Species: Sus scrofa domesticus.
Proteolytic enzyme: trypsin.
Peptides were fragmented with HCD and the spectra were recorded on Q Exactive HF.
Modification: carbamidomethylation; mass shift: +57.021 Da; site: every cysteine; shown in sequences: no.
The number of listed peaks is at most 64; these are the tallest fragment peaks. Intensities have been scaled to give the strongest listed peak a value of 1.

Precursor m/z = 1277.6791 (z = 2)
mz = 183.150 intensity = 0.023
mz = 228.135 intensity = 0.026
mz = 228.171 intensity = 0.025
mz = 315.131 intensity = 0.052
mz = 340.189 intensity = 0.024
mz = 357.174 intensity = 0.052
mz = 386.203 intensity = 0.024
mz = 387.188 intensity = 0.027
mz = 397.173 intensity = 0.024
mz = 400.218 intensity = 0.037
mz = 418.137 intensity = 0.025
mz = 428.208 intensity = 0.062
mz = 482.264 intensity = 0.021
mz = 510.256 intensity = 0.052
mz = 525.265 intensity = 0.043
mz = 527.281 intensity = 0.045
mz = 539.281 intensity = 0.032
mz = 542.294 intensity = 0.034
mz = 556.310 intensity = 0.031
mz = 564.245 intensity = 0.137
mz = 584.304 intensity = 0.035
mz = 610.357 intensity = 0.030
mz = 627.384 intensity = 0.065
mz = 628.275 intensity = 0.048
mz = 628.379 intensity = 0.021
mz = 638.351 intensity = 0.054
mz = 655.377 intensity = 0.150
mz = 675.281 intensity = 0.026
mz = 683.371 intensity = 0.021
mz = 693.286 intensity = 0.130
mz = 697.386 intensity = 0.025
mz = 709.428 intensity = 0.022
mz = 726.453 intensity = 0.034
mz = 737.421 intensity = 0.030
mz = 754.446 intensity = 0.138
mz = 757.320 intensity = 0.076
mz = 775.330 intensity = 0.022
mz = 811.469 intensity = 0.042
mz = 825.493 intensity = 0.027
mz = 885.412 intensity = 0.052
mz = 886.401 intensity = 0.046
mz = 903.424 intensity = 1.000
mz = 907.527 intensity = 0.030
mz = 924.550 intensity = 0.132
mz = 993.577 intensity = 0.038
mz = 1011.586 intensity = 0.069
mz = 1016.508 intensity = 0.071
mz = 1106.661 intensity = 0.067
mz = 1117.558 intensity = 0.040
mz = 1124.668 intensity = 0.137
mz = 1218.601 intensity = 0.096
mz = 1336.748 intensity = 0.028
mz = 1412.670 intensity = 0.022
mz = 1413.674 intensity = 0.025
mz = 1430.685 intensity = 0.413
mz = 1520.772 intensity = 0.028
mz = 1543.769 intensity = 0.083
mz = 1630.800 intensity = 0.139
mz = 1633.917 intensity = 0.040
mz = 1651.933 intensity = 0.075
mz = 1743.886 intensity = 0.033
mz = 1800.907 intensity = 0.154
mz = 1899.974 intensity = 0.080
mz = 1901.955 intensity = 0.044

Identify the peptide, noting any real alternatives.
VKAENIVGLSLPDTTIPIECQEK
Confidence in the match: secure, 99%

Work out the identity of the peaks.
228.135	NI internal
228.171	b(2)
315.131	AEN internal
340.189	PIE internal
357.174	ENI internal
386.203	y(3)-H2O
387.188	y(3)-NH3
418.137	ECQ internal
525.265	b(5)-NH3
542.294	b(5)
564.245	y(4)
627.384	a(6)
628.275	PIECQ internal
638.351	b(6)-NH3
655.377	b(6)
675.281	y(5)-H2O
693.286	y(5)
726.453	a(7)
737.421	b(7)-NH3
754.446	b(7)
757.320	PIECQE internal
811.469	b(8)
885.412	y(7)-H2O
886.401	y(7)-NH3
903.424	y(7)
907.527	b(9)-NH3
924.550	b(9)
993.577	b(10)-H2O
1011.586	b(10)
1016.508	y(8)
1106.661	b(11)-H2O
1117.558	y(9)
1124.668	b(11)
1218.601	y(10)
1336.748	b(13)
1412.670	y(12)-H2O
1413.674	y(12)-H2O M+1
1430.685	y(12)
1543.769	y(13)
1630.800	y(14)
1633.917	b(16)-H2O
1651.933	b(16)
1743.886	y(15)
1800.907	y(16)
1899.974	y(17)

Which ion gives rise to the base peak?
m/z 903.424 is labelled y(7), which refers to the last 7 residues (PIECQEK), charge 1+.

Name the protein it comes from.
Titin (A0A480SN35), residues 12257 to 12279; number of other genes with the same peptide: 19.

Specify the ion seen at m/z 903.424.
The peak at m/z 903.424 belongs to y(7), i.e. the last 7 residues (PIECQEK), charge 1+.